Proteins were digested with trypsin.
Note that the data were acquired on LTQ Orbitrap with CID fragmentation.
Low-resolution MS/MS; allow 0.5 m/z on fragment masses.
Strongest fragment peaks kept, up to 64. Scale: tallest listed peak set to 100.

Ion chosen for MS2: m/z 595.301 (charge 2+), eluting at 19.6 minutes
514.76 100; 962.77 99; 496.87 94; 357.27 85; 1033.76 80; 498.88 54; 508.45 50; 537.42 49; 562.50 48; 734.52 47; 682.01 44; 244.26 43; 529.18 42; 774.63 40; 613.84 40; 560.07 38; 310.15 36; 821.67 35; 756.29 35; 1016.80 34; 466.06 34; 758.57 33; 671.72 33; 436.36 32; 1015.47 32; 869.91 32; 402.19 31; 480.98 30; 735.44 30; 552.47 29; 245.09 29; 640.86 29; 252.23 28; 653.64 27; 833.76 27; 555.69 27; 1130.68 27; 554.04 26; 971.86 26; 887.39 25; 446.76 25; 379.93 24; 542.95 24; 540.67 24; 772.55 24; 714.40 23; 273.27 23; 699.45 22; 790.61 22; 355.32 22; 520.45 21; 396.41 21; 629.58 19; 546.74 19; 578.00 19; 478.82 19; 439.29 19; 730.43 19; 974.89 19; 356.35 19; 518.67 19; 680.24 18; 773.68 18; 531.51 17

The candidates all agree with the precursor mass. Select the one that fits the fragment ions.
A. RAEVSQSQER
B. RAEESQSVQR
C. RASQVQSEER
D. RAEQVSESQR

A. Count of matched b and y ions: 11 for A, 8 for B, 5 for C and 8 for D.

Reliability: secure
Matched peaks: b3 at 357.27 | b4-NH3 at 439.29 | b6-H2O at 653.64 | y6 at 734.52 | b7 at 758.57 | y7 at 833.76 | y8 at 962.77 | b9 at 1015.47 | y9 at 1033.76